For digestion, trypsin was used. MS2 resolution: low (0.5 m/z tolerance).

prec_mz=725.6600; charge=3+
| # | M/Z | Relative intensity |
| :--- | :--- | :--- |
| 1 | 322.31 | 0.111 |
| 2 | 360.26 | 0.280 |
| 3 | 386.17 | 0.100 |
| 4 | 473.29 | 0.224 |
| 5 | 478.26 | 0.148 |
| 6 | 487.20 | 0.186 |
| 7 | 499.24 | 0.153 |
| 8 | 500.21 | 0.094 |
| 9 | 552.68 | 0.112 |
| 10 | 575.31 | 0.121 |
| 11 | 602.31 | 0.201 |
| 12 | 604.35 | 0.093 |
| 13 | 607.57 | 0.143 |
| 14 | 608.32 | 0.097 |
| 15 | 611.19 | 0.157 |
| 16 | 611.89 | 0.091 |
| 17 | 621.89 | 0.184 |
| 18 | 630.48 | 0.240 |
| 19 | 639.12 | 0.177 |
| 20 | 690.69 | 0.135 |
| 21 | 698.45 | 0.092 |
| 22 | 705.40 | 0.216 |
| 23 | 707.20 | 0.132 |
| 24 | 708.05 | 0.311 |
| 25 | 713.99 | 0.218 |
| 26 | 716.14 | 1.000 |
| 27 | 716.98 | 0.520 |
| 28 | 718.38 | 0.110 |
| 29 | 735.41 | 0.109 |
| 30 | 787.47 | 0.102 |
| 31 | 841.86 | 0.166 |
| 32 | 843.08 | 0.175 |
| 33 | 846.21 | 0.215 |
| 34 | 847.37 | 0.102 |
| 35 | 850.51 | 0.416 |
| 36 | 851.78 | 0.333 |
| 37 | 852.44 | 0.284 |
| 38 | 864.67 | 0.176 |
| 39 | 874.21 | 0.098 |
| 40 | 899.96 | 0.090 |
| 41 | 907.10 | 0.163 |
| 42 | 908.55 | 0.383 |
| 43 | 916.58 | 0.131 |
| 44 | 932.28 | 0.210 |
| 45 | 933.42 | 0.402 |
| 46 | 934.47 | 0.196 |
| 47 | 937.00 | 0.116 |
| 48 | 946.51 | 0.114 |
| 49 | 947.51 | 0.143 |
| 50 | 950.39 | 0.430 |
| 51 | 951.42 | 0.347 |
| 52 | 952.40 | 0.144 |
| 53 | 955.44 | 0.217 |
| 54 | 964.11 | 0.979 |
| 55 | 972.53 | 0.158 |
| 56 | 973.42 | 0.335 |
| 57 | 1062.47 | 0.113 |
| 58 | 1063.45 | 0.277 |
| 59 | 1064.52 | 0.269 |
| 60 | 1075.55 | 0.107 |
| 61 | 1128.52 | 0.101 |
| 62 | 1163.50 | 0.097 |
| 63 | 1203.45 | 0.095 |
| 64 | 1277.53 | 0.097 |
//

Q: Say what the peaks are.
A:
ion	m/z
y17(2+)	964.11
y15(2+)	850.51
y9	933.42
b15(2+)	908.55
b14(2+)	851.78
y4	360.26
y10-NH3	1063.45
y5	473.29
b12-H2O(2+)	713.99
y6	602.31
y9 iso1	934.47
b10(2+)	621.89
y16(2+)	907.10
b17(2+)	972.53
b16(2+)	937.00
b13(2+)	787.47

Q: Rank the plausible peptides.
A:
1) TFNIDM(ox)DKNFSDEEIGAGR, confident, 99%

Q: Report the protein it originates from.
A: Failed axon connections-like protein (CGI_10004518, K1Q2C5), residues 119 to 137; the same sequence is also encoded elsewhere (other genes: 1).

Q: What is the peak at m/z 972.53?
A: mz=972.53; ion=b17(2+); description=the first 17 residues (TFNIDMDKNFSDEEIGA), charge 2+

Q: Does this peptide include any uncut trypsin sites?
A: 1 (after K8).